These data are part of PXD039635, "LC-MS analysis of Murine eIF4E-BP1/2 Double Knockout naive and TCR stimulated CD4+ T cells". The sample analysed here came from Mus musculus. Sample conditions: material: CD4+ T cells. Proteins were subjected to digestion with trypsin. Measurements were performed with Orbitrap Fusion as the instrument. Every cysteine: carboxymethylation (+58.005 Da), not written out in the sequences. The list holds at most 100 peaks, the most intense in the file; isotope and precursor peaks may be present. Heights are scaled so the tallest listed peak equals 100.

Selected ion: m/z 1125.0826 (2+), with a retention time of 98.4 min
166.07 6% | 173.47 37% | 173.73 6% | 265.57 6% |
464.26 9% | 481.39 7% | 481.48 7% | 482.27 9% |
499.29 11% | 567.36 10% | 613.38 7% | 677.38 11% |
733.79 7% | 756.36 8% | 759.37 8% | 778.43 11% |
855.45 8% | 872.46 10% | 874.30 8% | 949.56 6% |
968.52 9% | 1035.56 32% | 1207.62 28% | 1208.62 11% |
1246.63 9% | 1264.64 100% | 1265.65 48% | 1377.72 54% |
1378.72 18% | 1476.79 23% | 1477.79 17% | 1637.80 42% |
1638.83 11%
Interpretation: LGITNLCVIGGDGSLTGANLFR
Chance of being right: 90%
Close rivals: none close
Formula: C97H161N27O32S
Calculated monoisotopic mass: 2248.1522 Da
Mass error: -0.7 ppm
Share of listed intensity explained: 77%
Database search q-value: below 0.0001
Source protein: ATP-dependent 6-phosphofructokinase, platelet type (Pfkp, Q9WUA3)
Species: Mus musculus
Precursor neutral mass: 2248.151 Da
Stretches of unproven order: L1-N5, G11-D12, G13-L15, G17-R22
Annotation: [(482.27, "b(5)-NH3"), (499.29, "b(5)"), (677.38, "y(6)"), (756.36, "b(7)-NH3"), (778.43, "y(7)"), (855.45, "b(8)-NH3"), (872.46, "b(8)"), (968.52, "b(9)-NH3"), (1035.56, "y(10)"), (1207.62, "y(12)"), (1208.62, "y(12) iso1"), (1246.63, "y(13)-H2O"), (1264.64, "y(13)"), (1265.65, "y(13) iso1"), (1377.72, "y(14)"), (1378.72, "y(14) iso1"), (1476.79, "y(15)"), (1477.79, "y(15) iso1"), (1637.80, "y(16)")]